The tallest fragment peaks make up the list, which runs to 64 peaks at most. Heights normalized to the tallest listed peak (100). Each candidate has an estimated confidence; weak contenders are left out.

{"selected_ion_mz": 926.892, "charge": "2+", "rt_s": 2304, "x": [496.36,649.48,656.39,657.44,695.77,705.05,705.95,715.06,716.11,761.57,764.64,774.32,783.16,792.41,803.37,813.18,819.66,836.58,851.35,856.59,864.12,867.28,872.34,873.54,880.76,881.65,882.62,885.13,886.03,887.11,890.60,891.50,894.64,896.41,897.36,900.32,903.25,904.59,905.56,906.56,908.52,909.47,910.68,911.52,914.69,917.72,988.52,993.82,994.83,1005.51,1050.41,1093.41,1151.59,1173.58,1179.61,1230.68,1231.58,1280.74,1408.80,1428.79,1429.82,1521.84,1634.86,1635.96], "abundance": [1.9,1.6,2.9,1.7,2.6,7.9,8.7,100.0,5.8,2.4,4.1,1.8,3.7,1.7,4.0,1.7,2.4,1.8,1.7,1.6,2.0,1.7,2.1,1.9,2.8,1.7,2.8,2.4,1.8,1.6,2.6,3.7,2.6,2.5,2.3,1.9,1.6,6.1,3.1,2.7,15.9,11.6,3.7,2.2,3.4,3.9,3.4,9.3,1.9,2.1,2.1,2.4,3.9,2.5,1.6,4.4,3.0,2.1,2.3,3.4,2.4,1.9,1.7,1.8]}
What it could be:
- SC(triox)SVPTGPATTFC(cam)SFDK (prob. 85%)
Modified residues: trioxidation on C2 and carbamidomethylation on C13; Molecular formula: C77H117N19O30S2; Calculated mass: 1851.7655 Da; Intensity explained: 51%; Bonds covered: 9 of 16; From protein: Keratin-associated protein 3-1 (KRTAP3-1, Q9BYR8); Species: Homo sapiens
Peak assignments: 496.36 (y4+); 656.39 (y5+); 705.95 (y13-H2O++); 715.06 (y13++); 764.64 (y14++); 803.37 (y6+); 904.59 (y7+); 905.56 (y7+ isotope); 988.52 (y8-NH3+); 1005.51 (y8+); 1050.41 (b11+); 1173.58 (y10+); 1179.61 (b12-H2O+); 1230.68 (y11+); 1231.58 (y11+ isotope); 1428.79 (y13+); 1429.82 (y13+ isotope)

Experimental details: The sample analysed here came from Homo sapiens. Conditions of this sample: strain: HEK293T; material: nuclear extract; extract: Strep-Tactin pull-down. Proteolysis was carried out with trypsin. The instrument was Orbitrap Fusion Lumos, and the fragmentation method was CID. Fragment tolerance: 0.5 m/z.